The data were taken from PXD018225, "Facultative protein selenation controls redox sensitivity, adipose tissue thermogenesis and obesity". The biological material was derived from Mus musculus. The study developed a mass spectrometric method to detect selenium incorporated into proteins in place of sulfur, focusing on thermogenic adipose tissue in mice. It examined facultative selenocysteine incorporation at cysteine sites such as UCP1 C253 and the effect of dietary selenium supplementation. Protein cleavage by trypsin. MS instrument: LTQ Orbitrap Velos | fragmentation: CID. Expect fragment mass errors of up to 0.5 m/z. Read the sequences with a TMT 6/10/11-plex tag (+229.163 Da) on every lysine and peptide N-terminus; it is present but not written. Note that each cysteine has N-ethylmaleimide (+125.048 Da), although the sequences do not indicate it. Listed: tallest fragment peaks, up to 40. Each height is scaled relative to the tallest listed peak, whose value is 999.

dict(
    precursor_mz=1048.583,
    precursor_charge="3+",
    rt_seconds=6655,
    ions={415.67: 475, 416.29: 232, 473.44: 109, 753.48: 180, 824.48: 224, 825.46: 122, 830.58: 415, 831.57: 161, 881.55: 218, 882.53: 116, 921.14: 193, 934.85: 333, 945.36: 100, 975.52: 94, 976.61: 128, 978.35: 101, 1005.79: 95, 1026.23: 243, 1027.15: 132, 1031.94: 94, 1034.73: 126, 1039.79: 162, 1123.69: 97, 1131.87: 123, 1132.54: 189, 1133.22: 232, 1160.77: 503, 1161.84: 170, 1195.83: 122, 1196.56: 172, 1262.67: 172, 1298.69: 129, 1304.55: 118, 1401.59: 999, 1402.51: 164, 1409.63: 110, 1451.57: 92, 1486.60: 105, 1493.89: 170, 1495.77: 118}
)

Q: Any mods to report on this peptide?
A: No, none to report.

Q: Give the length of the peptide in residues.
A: The peptide is 23 residues long.

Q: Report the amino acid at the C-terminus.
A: The residue is lysine (K).

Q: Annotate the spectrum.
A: 415.67: y(3)^2 | 473.44: y(4)^2 | 753.48: b(5) | 824.48: b(6) | 825.46: b(6) 13C | 830.58: y(3) | 831.57: y(3) 13C | 881.55: b(7) | 882.53: b(7) 13C | 934.85: y(22)^3 | 978.35: y(13)^2 | 1026.23: y(14)-18^2 | 1132.54: y(16)^2 | 1160.77: y(17)^2 | 1262.67: y(7) | 1304.55: b(11) | 1401.59: y(22)^2

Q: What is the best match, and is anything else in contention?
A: IPEALAGPPNDFGLFLSDDDPKK (99%)